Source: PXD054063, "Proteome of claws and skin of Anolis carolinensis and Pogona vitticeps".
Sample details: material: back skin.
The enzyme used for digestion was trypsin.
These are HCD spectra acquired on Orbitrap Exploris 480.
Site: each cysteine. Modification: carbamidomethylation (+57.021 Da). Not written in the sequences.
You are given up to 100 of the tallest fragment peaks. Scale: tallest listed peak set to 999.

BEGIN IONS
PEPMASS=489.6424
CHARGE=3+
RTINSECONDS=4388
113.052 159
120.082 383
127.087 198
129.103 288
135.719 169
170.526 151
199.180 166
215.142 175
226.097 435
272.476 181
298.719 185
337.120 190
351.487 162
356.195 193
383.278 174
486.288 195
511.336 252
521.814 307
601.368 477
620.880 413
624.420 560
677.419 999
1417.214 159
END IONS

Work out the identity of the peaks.
mz,ion
601.368,y5
486.288,y8++ +QLE
620.880,y10++ +RI
677.419,y11++ +L
383.278,b3 +ILR
624.420,b5 +IQ
129.103,y1-H2O
199.180,a2
356.195,int(LNQ)
511.336,int(LRIQ)

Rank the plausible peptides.
1) ILRIQLELNQVK (high, 99%)